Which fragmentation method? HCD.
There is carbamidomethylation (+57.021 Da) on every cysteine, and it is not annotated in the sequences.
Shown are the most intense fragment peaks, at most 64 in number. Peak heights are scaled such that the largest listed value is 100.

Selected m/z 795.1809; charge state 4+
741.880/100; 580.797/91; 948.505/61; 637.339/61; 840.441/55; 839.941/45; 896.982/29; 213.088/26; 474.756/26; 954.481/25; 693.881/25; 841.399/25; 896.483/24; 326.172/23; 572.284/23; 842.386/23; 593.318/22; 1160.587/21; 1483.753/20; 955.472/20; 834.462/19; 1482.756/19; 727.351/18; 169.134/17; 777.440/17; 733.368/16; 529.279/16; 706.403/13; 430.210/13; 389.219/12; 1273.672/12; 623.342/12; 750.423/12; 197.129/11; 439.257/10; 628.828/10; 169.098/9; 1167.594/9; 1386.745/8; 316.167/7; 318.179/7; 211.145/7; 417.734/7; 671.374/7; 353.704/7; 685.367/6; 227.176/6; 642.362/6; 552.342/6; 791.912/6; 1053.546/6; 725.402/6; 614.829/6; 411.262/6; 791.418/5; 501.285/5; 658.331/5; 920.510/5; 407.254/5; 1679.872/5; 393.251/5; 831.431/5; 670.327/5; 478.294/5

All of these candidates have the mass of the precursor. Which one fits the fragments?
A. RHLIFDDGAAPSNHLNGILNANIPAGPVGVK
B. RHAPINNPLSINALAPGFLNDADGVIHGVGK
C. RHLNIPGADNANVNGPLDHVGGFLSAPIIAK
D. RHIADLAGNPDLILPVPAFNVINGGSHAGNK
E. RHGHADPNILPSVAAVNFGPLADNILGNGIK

Answer: D

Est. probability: 99%
What each peak is: 169.098 PA internal; 169.134 PV-CO internal; 197.129 PV internal; 211.145 LP internal; 213.088 PD internal; 227.176 LI internal; 316.167 PAF internal; 318.179 y_3; 326.172 PDL internal; 353.704 b_6++; 389.219 y_4; 407.254 b_3; 417.734 b_8++; 430.210 PAFN internal; 439.257 PDLI internal; 474.756 b_9++; 478.294 b_4; 529.279 PAFNV internal; 552.342 PDLIL internal; 572.284 b_11-NH3++; 580.797 b_11++; 593.318 b_5; 628.828 b_12-NH3++; 637.339 b_12++; 642.362 PAFNVI internal; 670.327 y_7; 685.367 b_13-NH3++; 693.881 b_13++; 706.403 b_6; 727.351 y_8; 733.368 y_15-NH3++; 741.880 y_15++; 750.423 b_14++; 777.440 b_7; 791.418 y_16++; 831.431 y_17-NH3++; 834.462 b_8; 839.941 y_17++; 840.441 y_17++ isotope; 841.399 y_9; 896.483 y_18++; 896.982 y_18++ isotope; 920.510 a_9; 948.505 b_9; 954.481 y_10; 1053.546 y_11; 1160.587 b_11; 1167.594 y_12; 1273.672 b_12; 1386.745 b_13; 1482.756 y_15; 1483.753 y_15 isotope